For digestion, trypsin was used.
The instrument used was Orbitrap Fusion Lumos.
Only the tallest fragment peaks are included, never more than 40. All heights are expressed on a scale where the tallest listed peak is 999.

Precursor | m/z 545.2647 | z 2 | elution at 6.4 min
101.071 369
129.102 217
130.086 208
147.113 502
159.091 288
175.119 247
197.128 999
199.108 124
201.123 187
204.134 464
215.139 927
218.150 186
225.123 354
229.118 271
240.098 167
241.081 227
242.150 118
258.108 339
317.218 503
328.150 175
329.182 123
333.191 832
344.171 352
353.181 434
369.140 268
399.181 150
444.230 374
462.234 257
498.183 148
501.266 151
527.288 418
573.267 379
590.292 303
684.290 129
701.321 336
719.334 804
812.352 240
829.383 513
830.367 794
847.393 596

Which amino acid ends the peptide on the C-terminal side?
Lysine (K).

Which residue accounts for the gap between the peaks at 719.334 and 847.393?
The residue matching the gap of 128.059 is glutamine (Q), residue mass 128.059.

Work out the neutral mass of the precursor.
(m/z − 1.00728) × 2 = 1088.515 Da.

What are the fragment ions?
y1+ (147.113), y2+ (333.191), y3+ (462.234), y4+ (590.292), y5+ (719.334), y6+ (847.393), y1-H2O+ (129.102), y1-NH3+ (130.086), y4-NH3+ (573.267), y5-H2O+ (701.321), y6-H2O+ (829.383), y6-NH3+ (830.367), b2-H2O+ (225.123), b3-H2O+ (353.181), a2+ (215.139), QE-H2O internal (240.098), LQ internal (242.150), QE internal (258.108), imm(Q) (101.071), imm(W) (159.091)

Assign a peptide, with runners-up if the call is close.
ELQEQEWK [0.99]

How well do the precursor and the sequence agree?
Using the theoretical m/z of 545.2642, one obtains an error of +0.9 ppm.